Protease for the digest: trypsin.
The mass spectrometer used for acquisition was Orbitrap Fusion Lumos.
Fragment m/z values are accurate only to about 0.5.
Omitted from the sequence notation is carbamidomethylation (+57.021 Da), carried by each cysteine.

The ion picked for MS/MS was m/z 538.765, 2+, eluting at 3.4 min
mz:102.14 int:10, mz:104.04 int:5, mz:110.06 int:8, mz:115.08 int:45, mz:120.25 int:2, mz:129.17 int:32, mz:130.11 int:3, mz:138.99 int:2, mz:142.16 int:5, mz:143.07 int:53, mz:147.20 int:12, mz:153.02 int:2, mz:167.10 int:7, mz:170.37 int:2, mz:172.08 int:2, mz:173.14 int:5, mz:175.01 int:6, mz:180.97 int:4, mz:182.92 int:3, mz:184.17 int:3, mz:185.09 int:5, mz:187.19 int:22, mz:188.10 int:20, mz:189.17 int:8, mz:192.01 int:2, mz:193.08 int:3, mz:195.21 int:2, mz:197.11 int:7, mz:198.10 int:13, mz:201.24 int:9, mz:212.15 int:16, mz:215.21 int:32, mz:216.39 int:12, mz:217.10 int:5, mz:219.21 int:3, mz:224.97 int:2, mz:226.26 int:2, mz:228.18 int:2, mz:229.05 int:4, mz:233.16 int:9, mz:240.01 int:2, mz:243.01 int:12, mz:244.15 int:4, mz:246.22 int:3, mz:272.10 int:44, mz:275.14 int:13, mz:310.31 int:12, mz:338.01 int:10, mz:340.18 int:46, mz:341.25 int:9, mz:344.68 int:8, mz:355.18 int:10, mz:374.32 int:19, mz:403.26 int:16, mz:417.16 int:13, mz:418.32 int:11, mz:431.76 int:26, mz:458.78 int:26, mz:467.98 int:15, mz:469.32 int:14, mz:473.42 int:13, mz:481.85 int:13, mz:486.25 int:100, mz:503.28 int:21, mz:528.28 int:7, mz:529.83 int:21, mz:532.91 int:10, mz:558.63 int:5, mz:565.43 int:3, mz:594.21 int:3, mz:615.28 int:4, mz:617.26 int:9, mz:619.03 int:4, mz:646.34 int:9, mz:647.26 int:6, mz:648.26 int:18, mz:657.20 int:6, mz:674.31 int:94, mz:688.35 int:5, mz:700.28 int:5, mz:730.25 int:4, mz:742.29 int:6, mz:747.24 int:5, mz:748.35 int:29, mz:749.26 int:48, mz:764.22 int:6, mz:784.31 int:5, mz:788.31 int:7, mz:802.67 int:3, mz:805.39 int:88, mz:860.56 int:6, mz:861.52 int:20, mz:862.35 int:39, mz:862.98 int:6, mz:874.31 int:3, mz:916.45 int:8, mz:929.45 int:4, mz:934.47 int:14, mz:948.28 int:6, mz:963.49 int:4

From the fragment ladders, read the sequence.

Precursor record: m/z 538.765 | charge 2+ | neutral mass 1075.515 Da.

y fragments, read from the C-terminus, starting with one water and one proton (19.018):
y1 147.20: +128.18 = K/Q
y2 275.14: +127.94 = K/Q
y4 486.25: +211.11 = possibly N + P (order not shown)
y5 617.26: +131.01 = M
y6 674.31: +57.05 = G
y7 805.39: +131.08 = M
y8 934.47: +129.08 = E
Last y -> MH+ (whole peptide): 142.05 = possibly A + A

b series read N-terminus first; origin at a proton (1.007):
b2 143.07: +142.06 = possibly A + A
b3 272.10: +129.03 = E
b 688.35: +416.25 = residues left unassigned
Whole peptide (MH+, less water) minus the last b ion: 370.16 = residues left unassigned

Joining the ladders at b 688.35 and y 486.25: 97.07 = P
Joining the ladders at b 688.35 and y 275.14: 114.04 = N

Reading, N- to C-terminus: [142.06 Da]EMGMPN(K/Q)(K/Q) (unresolved stretches are given as masses).

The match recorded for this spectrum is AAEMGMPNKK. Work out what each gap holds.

The gap of 142.06 is AA, calculated 142.074.
Total: 1075.515 Da calculated, 1075.515 Da from the precursor.

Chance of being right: 0.99
Ions assigned:
147.20  y1
275.14  y2
486.25  y4
617.26  y5
674.31  y6
805.39  y7
934.47  y8
467.98  y8²⁺
503.28  y9²⁺
143.07  b2
272.10  b3
688.35  b7
129.17  y1-H2O
469.32  y4-NH3
916.45  y8-H2O
784.31  b8-H2O
115.08  a2
403.26  b4 or y7²⁺
529.83  p-H2O²⁺
104.04  immonium M